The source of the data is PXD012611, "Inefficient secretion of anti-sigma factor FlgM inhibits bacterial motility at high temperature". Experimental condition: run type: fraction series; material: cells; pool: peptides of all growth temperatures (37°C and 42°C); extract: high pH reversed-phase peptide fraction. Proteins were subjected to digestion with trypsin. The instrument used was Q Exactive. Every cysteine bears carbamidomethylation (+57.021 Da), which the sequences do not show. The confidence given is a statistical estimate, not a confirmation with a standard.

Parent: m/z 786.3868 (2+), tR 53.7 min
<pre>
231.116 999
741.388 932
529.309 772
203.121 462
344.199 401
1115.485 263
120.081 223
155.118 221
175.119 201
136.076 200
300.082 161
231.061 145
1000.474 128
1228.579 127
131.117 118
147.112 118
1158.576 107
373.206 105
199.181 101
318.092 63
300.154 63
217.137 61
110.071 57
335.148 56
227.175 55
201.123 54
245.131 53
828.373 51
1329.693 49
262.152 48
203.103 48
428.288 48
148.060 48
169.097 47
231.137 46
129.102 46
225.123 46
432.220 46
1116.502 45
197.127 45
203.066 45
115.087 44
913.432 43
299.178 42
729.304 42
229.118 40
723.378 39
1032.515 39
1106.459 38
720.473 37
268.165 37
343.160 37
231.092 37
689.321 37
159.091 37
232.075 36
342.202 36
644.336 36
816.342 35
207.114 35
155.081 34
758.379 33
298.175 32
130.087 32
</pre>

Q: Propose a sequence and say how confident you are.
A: VMILDSGDPN(+0.98)GPLSR (99%)

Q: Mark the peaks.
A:
175.119,y(1)
262.152,y(2)
529.309,y(5)
644.336,y(6)
741.388,y(7)
913.432,y(9)
1000.474,y(10)
1115.485,y(11)
1228.579,y(12)
231.116,b(2)
344.199,b(3)
723.378,y(7)-H2O
203.121,a(2)
155.081,int(GP)
199.181,int(IL-CO)
201.123,int(LS)
203.066,int(DS)
217.137,int(MI-CO)
227.175,int(IL)
229.118,int(LD)
245.131,int(MI)
268.165,int(GPL)
298.175,int(PLS)
342.202,int(ILD)

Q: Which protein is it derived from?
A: LPS-assembly lipoprotein LptE (lptE, Q8XBN9), residues 35 to 49.

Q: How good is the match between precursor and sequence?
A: The calculated m/z comes out at 786.3903, for an error of -4.5 ppm.

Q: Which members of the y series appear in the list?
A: y1, y2, y5, y6, y7, y9, y10, y11 and y12.